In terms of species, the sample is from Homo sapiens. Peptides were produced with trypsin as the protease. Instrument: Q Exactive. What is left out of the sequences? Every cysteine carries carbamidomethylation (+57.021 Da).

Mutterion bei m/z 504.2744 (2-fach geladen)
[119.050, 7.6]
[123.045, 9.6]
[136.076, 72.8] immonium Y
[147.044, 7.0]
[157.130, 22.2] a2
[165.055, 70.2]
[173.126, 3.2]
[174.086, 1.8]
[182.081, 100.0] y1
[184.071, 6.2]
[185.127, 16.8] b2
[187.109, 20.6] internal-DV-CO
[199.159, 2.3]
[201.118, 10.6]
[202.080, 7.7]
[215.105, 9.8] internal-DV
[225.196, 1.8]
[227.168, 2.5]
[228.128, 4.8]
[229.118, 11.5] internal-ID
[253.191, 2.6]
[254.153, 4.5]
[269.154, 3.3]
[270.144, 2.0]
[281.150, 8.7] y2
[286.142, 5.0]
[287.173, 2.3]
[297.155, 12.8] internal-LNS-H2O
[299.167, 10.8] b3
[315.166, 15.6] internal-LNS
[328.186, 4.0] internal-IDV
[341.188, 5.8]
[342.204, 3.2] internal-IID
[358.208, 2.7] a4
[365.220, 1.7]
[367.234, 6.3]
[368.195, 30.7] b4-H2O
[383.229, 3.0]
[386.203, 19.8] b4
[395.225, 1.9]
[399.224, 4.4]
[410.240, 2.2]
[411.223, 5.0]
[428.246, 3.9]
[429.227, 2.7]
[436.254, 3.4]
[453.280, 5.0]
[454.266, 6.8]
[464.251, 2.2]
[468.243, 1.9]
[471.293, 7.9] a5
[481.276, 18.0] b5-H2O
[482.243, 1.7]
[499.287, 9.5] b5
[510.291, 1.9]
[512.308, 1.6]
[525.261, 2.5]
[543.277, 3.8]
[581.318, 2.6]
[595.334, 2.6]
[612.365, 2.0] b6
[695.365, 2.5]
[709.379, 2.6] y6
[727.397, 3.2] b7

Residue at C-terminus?
Y = tyrosine.

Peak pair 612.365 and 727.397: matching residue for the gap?
Gap of 115.032 observed, consistent with residue mass 115.027 for aspartate (D).

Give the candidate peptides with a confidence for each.
* ALNSIIDVY: 99%